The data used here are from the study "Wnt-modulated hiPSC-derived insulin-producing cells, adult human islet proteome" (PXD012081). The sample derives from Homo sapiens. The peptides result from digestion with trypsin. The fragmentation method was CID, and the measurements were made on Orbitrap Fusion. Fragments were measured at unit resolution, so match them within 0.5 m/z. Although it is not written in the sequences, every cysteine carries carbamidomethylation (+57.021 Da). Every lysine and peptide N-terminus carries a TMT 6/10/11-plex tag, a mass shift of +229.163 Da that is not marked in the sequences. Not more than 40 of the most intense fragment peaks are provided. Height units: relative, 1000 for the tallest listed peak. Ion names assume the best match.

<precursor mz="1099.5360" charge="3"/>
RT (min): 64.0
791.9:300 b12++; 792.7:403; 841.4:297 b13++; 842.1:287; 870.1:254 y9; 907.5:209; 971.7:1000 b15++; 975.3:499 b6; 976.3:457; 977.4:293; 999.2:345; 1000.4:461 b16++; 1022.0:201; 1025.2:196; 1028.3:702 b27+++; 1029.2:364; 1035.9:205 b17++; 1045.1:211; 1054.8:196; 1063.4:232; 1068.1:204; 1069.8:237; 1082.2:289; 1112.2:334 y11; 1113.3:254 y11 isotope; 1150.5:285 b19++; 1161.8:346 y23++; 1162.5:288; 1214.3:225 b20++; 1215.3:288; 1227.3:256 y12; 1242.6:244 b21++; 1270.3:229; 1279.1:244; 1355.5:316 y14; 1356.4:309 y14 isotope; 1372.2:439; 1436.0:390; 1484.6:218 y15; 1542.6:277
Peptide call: RPQYSNPPVQGEVMEGADNQGAGEQGRPV
Reliability: 0.90
Modifications: only the fixed ones; Elemental formula: C135[13C]4H219N42[15N]O48S; Theoretical neutral mass: 3295.5843 Da; Mass error: +0.6 ppm; Explained intensity: 51%; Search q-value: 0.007; Protein: Y-box-binding protein 1 (YBX1, P67809); Position in protein: 205-233; Specificity: one end was not made by the enzyme